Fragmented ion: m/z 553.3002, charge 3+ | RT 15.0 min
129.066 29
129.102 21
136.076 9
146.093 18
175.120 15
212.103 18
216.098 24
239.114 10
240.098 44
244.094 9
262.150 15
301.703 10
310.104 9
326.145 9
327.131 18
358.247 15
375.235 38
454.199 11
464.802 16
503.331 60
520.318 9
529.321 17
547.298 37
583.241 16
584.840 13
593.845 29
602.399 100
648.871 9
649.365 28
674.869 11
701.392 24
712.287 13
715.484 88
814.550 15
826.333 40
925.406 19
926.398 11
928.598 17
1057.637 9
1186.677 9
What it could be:
* QQSQEENVIVKLSR [firm]
Mods: none
Molecular formula: C69H120N22O25
Calculated mass: 1656.8795 Da
Precursor error: -0.4 ppm
Share of listed intensity explained: 87%
Cleavages seen: 11 of 13
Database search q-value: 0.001
Neutral mass: 1656.879 Da
Matched peaks:
m/z 602.40: y5
m/z 715.48: y6
m/z 503.33: y4
m/z 240.10: b2-17
m/z 826.33: b7-18
m/z 375.24: y3
m/z 547.30: precursor-18(3+)
m/z 593.85: y10(2+)
m/z 649.37: y11-17(2+)
m/z 701.39: y12(2+)
m/z 216.10: int QS
m/z 925.41: b8-18
m/z 327.13: b3-17
m/z 928.60: y8
m/z 529.32: y9(2+)
m/z 583.24: b5-18
m/z 464.80: y8(2+)
m/z 175.12: y1
m/z 358.25: y6(2+)
m/z 814.55: y7
m/z 262.15: y2
m/z 712.29: b6-18
m/z 584.84: y10-18(2+)
m/z 926.40: b8-17
m/z 454.20: b4-18
m/z 239.11: b2-18
m/z 301.70: y5(2+)
m/z 648.87: y11-18(2+)
m/z 326.15: b3-18
m/z 520.32: y9-18(2+)
m/z 1186.68: y10
m/z 1057.64: y9
m/z 244.09: int EN

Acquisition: Protein digestion was performed with trypsin. Mass spectrometer Q Exactive HF, fragmentation HCD.